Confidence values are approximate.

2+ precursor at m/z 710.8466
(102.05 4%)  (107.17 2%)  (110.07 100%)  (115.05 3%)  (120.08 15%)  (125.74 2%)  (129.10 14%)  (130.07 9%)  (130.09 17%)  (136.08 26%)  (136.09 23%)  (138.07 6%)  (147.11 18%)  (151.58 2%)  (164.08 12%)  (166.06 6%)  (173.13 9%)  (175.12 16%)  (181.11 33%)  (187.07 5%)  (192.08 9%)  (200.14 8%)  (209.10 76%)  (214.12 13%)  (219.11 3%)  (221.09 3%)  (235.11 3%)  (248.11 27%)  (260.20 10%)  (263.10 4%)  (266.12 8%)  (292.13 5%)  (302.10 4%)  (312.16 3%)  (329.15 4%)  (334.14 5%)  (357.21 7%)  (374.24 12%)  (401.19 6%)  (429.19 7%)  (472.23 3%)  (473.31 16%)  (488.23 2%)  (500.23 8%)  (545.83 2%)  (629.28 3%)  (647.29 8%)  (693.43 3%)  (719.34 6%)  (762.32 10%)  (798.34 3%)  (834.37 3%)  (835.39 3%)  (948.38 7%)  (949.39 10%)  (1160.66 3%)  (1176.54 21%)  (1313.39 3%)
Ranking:
- HAGYAFDADVNIK (0.99)
Modifications: none
Formula: C64H93N17O20
Calculated monoisotopic mass: 1419.6783 Da
Matched intensity: 73%
Backbone bonds with an ion: 10 of 12
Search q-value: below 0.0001
Protein's organism: Priestia megaterium
Order not fixed by the main ion series: H1-A2, A8-D9
Identified fragments: 110.07 = imm. H, 120.08 = imm. F, 129.10 = y1-H2O, 130.09 = y1-NH3, 136.08 = imm. Y, 147.11 = y1, 181.11 = a2, 187.07 = int DA, 209.10 = b2, 214.12 = int VN, 219.11 = int AF, 221.09 = int GY, 235.11 = int YA, 248.11 = b3-H2O, 260.20 = y2, 263.10 = int FD, 266.12 = b3, 292.13 = int AGY, 302.10 = int DAD, 329.15 = int DVN, 334.14 = int AFD, 357.21 = y3-NH3, 374.24 = y3, 401.19 = a4, 429.19 = b4, 472.23 = a5, 473.31 = y4, 500.23 = b5, 629.28 = b6-H2O, 647.29 = b6, 762.32 = b7, 948.38 = b9

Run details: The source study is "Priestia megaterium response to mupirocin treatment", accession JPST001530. The sample material stems from Priestia megaterium NBRC 15308 = ATCC 14581. The sample: strain: NBRC 15308 (ATCC 14581). Protease: trypsin. The experiment used Q Exactive as its mass spectrometer.